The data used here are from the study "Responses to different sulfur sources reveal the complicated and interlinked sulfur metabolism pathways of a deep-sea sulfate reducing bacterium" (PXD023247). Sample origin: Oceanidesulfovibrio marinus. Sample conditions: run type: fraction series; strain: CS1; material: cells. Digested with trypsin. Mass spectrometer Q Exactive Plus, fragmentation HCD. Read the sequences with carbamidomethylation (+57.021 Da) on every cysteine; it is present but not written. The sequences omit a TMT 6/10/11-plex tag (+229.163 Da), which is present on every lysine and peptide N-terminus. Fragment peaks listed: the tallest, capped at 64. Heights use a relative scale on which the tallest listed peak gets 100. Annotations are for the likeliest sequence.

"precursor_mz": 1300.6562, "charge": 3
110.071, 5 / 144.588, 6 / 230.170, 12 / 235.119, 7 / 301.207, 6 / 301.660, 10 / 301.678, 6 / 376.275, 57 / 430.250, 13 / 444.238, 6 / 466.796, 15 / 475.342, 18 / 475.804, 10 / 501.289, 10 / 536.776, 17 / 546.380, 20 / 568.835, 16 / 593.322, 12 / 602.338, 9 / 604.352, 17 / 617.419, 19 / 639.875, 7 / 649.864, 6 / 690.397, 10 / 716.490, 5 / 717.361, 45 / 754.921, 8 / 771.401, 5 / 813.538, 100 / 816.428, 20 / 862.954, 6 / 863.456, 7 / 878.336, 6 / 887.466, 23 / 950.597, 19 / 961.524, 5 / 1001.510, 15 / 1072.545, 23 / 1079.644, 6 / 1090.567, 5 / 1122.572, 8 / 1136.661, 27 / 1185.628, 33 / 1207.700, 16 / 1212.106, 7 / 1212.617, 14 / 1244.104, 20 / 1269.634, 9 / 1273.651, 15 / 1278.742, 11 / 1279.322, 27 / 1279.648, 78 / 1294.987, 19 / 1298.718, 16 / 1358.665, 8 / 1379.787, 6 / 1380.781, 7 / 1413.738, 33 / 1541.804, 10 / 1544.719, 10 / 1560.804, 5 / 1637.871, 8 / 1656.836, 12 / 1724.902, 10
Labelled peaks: 376.275 is y1, 475.342 is y2, 546.380 is y3, 617.419 is y4, 716.490 is y5, 813.538 is y6, 950.597 is y7, 475.804 is y7++, 1079.644 is y8, 1136.661 is y9, 568.835 is y9++, 1207.700 is y10, 604.352 is y10++, 1278.742 is y11, 639.875 is y11++, 1379.787 is y12, 690.397 is y12++, 754.921 is y13++, 1637.871 is y14, 1724.902 is y15, 862.954 is y15++, 1122.572 is y19++, 1244.104 is y22++, 301.207 is b1, 430.250 is b2, 501.289 is b3, 602.338 is b4, 717.361 is b5, 816.428 is b6, 887.466 is b7, 1001.510 is b8, 1072.545 is b9, 1185.628 is b10, 1298.718 is b11, 1413.738 is b12, 1541.804 is b14, 1656.836 is b15, 1090.567 is y19-CH4SO++, 1212.106 is y22-CH4SO++, 1279.322 is p-CH4SO+++, 1294.987 is p-NH3+++, 235.119 is int(HP), 110.071 is H immonium, 230.170 is cleaved tag, 863.456 is y15++ iso1, 1212.617 is y22-CH4SO++ iso1, 1279.648 is p-CH4SO+++ iso1, 1380.781 is y12 iso1
Peptide matches:
* AEATDVANAILDGADCVM(+15.99)LSEETAAGEHPVAAVK	very strong
Modifications: oxidation on M18 | Mass error: +3.4 ppm | Source protein: Pyruvate kinase (pyk, A0A6P1ZEY1) | Residues: 294-327 | Organism: Oceanidesulfovibrio marinus | Order taken from the database: G13-A14, C16-L19